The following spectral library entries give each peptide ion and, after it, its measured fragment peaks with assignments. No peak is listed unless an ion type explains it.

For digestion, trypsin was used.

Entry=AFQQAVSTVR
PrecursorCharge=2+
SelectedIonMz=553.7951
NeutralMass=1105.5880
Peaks
101.0709 / 18 = imm Q
120.0822 / 29 = imm F
175.1240 / 31 = y1+
191.1161 / 16 = a2+
219.1120 / 22 = b2+
272.1719 / 12 = y5-H2O++
274.1979 / 12 = y2+
276.1434 / 12 = internal-FQ
347.1592 / 13 = b3+
435.7363 / 57 = y8-H2O++
462.2719 / 69 = y4+
561.3457 / 49 = y5+
632.3851 / 59 = y6+
760.4343 / 100 = y7+
888.5128 / 78 = y8+
END
ID confidence: near certain, 99%

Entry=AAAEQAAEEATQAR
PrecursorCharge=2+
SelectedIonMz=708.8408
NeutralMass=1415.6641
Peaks
143.0821 / 5 = b2+
201.0852 / 12 = internal-AE
214.1173 / 15 = b3+
325.1577 / 9 = b4-H2O+
343.1742 / 16 = b4+
374.2224 / 4 = y3+
471.2076 / 9 = b5+
542.2493 / 9 = b6+
858.3824 / 12 = y8-NH3+
875.4349 / 100 = y8+
946.4775 / 92 = y9+
1074.5367 / 51 = y10+
1171.4951 / 4 = b12+
1203.5662 / 22 = y11+
END
ID confidence: very likely, 90%